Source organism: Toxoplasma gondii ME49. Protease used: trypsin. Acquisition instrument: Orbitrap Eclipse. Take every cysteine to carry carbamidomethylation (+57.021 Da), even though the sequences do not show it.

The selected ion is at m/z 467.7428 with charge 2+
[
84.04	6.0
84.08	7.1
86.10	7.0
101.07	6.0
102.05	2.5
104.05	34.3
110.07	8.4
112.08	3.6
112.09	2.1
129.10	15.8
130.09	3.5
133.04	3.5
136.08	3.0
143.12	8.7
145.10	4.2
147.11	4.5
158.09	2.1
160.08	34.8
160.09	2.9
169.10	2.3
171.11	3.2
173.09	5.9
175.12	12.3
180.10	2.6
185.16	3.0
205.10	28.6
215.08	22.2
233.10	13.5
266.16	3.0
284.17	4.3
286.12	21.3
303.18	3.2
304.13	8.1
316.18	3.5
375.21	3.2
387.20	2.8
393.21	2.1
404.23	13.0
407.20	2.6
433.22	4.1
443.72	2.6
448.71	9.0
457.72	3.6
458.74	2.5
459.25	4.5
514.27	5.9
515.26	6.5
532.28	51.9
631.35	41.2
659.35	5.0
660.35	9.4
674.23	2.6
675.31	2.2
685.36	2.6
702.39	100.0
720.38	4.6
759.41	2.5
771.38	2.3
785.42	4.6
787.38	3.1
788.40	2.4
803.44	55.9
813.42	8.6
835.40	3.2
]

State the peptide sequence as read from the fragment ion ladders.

Neutral mass 933.471 Da (precursor m/z 467.7428, 2+).

y series, reading in from the C-terminus, initial value water plus a proton (19.018):
y1 175.12: +156.10 = R
y2 303.18: +128.06 = Q
y3 404.23: +101.05 = T
y4 532.28: +128.05 = Q
y5 631.35: +99.07 = V
y6 702.39: +71.04 = A
y7 803.44: +101.05 = T
What remains between the final y ion and the whole peptide (MH+)? 131.04 = M

Reading the b ions from the N-terminus, with a proton (1.007) as the start:
b2 233.10: +232.09 = possibly M + T
b3 304.13: +71.03 = A

The matching peptide is MTAVQTQR; 933.470 Da is its calculated mass.

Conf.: 99%
Fragment matches: y_1 at 175.12; y_2 at 303.18; y_3 at 404.23; y_4 at 532.28; y_5 at 631.35; y_5(2+) at 316.18; y_6 at 702.39; y_7 at 803.44; b_2 at 233.10; b_3 at 304.13; y_1-NH3 at 158.09; y_3-NH3 at 387.20; y_4-H2O at 514.27; y_4-NH3 at 515.26; y_6-NH3 at 685.36; y_7-H2O at 785.42; y_7-H2O(2+) at 393.21; b_2-H2O at 215.08; b_3-H2O at 286.12; a_2 at 205.10; precursor-H2O(2+) at 458.74; internal AV-CO at 143.12; internal TA-CO at 145.10; internal AV at 171.11; internal TA at 173.09; imm Q-NH3 at 84.04; imm Q at 101.07; imm M at 104.05; imm R-NH3 at 112.09